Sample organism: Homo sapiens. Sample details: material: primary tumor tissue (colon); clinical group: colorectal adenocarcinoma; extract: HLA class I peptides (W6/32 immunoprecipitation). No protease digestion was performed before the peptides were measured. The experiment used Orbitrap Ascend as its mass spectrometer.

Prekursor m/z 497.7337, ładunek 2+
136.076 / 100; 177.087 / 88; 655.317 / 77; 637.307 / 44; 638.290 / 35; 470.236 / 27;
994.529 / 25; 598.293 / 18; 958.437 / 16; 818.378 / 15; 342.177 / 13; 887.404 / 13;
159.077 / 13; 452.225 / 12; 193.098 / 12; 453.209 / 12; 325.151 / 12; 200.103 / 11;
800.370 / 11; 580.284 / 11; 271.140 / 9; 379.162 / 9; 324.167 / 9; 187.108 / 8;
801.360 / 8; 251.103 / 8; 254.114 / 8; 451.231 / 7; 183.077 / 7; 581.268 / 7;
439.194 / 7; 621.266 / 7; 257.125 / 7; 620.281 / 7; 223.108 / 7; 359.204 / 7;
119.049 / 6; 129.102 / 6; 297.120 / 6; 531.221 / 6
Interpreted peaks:
y(2)	177.087
b(2)	200.103
b(3)	271.140
b(4)	342.177
b(5)	470.236
b(6)	598.293
b(7)	655.317
b(8)	818.378
y(2)-H2O	159.077
y(4)-H2O	379.162
b(2)-NH3	183.077
b(3)-NH3	254.114
b(4)-H2O	324.167
b(4)-NH3	325.151
b(5)-H2O	452.225
b(5)-NH3	453.209
b(6)-H2O	580.284
b(6)-NH3	581.268
b(7)-H2O	637.307
b(7)-NH3	638.290
b(8)-H2O	800.370
b(8)-NH3	801.360
b(9)-H2O	887.404
int YS-CO	223.108
int YS	251.103
int QQ	257.125
Imm-Y	136.076
Rank 1: QAAAQQGYSA - 99%
Elemental formula: C41H63N13O16
Theoretical neutral mass: 993.4516 Da
Intensity explained: 83%
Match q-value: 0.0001
Organism: Homo sapiens
Residues the ladder does not order: Q1-A2, S9-A10